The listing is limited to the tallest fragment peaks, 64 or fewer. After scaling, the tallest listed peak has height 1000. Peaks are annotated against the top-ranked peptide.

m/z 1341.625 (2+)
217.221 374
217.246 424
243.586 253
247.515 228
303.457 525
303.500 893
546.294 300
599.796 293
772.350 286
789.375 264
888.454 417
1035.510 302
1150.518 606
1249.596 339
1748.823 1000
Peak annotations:
546.294: y5
789.375: y7
888.454: y8
1035.510: y9
1150.518: y10
1249.596: y11
1748.823: y16
772.350: y7-NH3
Possible peptides:
- M(+15.99)IINGQM(+15.99)NPDSSLVDFVQDGDLNK (fairly confident, 90%)
Formula: C112H180N30O42S2
Explained intensity: 54%
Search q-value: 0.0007
Protein: Protein seele (sel, Q7JXF7)
Residues: 107-130
Protein's organism: Drosophila melanogaster
Measured neutral mass: 2681.235 Da
Residues whose order the peaks leave open: M1-N8, P9-L13, Q18-D19, G20-K24

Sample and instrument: organism=Drosophila melanogaster. Recorded for this sample: material: cultured cells; medium: Schneider's Drosophila medium; time: 48 h. Enzymatic digestion was performed using trypsin. MS/MS on Q Exactive HF, fragmentation by HCD.